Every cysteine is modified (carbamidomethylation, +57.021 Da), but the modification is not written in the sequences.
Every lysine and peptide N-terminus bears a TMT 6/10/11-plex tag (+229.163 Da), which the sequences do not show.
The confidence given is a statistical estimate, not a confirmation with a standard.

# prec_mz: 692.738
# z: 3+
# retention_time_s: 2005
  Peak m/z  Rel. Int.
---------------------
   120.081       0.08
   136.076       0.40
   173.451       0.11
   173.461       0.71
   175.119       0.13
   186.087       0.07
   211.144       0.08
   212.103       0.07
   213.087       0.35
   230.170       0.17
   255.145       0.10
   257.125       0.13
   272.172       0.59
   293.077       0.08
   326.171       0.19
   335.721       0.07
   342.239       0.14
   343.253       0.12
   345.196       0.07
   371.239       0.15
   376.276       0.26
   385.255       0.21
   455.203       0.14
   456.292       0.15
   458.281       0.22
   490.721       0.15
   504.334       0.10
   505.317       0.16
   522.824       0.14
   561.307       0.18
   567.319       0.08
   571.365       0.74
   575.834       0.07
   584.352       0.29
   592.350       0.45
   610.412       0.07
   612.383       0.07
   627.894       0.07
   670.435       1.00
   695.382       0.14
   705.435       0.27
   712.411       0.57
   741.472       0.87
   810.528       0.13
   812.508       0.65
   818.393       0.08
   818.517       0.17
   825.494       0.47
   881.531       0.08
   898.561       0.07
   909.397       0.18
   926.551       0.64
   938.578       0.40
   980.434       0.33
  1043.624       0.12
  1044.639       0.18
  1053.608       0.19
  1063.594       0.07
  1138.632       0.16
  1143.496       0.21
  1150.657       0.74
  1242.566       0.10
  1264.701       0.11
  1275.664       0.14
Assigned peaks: 175.12 [y1 +R], 272.17 [y2 +P], 385.26 [y3 +L], 456.29 [y4 +A], 584.35 [y5 +Q], 712.41 [y6 +Q], 825.49 [y7 +L], 938.58 [y8 +L], 1053.61 [y9 +D], 1150.66 [y10 +P], 575.83 [y10++], 1264.70 [y11 +N], 345.20 [b1 +D], 458.28 [b2 +L], 571.37 [b3 +L], 670.44 [b4 +V], 741.47 [b5 +A], 812.51 [b6 +A], 926.55 [b7 +N], 1138.63 [b9 +PD], 255.15 [y2-NH3], 567.32 [y5-NH3], 695.38 [y6-NH3], 898.56 [a7], 186.09 [int(AN)], 211.14 [int(LP)], 212.10 [int(NP)], 213.09 [int(PD)], 257.13 [int(QQ)], 326.17 [int(PDL)], 230.17 [cleaved tag]
Proposed peptides:
* DLLVAANPDLLQQALPR 99%
Elemental formula: C90[13C]4H159N24[15N]O27
Matched intensity: 63%
Taxon: Homo sapiens
Neutral mass: 2075.192 Da
Residues the ladder does not order: none

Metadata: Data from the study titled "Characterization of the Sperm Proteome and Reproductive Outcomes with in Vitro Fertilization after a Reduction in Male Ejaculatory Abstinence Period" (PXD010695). Source species: Homo sapiens. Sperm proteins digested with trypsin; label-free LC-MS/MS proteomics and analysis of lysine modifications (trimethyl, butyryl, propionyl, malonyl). The proteins were cleaved with trypsin. Instrument: Orbitrap Fusion, HCD.